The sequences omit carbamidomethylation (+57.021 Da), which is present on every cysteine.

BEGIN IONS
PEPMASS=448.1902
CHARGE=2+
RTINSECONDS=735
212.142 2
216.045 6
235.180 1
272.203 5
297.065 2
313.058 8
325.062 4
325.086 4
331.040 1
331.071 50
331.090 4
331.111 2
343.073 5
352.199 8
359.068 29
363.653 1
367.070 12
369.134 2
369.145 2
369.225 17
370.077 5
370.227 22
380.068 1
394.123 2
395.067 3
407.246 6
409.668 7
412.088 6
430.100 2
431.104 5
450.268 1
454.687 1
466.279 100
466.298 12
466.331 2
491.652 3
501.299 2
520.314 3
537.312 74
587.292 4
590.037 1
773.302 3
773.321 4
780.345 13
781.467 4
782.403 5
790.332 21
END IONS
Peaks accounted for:
369.225  y(3) +PPR
466.279  y(4) +P
537.312  y(5) +A
780.345  y(6) +Y[Phospho]
359.068  b(2) +DY[Phospho]
430.100  b(3) +A
352.199  y(3)-NH3
412.088  b(3)-H2O
331.071  a(2)
Peptide: DY[Phospho]APPPR - firm
Modifications: phosphorylation on Y2; Calculated mass: 894.3637 Da; Precursor error: +2.4 ppm; Share of listed intensity explained: 62%; Bond coverage: 4 of 6; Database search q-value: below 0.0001; Observed mass: 894.366 Da

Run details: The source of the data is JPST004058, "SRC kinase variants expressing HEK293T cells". The sample was sourced from Homo sapiens. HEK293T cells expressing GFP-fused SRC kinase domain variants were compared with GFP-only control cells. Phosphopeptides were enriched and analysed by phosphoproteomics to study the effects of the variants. Lysate digested with EasyPep Mini kit; phosphopeptides enriched with High-Select TiO2 kit; LC-MS/MS. Sample details: strain: HEK293T; material: cell lysate; extract: TiO2 phosphopeptide enrichment. Proteins were cut into peptides with trypsin.